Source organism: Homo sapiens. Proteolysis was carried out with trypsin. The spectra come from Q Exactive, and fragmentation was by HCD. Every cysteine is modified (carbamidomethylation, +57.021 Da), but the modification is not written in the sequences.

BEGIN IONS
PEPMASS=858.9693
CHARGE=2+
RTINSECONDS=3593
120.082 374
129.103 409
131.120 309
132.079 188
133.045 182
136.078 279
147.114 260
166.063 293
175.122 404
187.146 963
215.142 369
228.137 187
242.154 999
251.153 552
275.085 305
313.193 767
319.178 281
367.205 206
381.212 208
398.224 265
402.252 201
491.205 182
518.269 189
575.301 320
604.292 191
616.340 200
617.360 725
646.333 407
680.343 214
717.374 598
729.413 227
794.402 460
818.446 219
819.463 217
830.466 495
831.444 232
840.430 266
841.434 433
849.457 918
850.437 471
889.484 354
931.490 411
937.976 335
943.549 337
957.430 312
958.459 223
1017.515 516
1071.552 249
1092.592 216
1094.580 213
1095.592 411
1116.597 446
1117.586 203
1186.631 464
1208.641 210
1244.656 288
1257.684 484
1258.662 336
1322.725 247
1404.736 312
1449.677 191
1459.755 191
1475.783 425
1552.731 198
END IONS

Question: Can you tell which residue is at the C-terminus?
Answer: Lysine, i.e. K.

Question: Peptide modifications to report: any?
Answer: None to report.

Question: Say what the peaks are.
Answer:
| m/z | ion |
|---|---|
| 147.11 | y1 +K |
| 381.21 | y3 +YA |
| 518.27 | y4 +H |
| 575.30 | y5 +G |
| 646.33 | y6 +A |
| 717.37 | y7 +A |
| 830.47 | y8 +I |
| 943.55 | y9 +L |
| 1186.63 | y11 +DQ |
| 1257.68 | y12 +A |
| 1404.74 | y13 +F |
| 1475.78 | y14 +A |
| 242.15 | b2 +LQ |
| 313.19 | b3 +A |
| 129.10 | y1-H2O |
| 850.44 | p-NH3++ |
| 120.08 | F immonium |
| 136.08 | Y immonium |

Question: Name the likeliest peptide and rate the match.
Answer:
1. LQAFADQLIAAGHYAK	very strong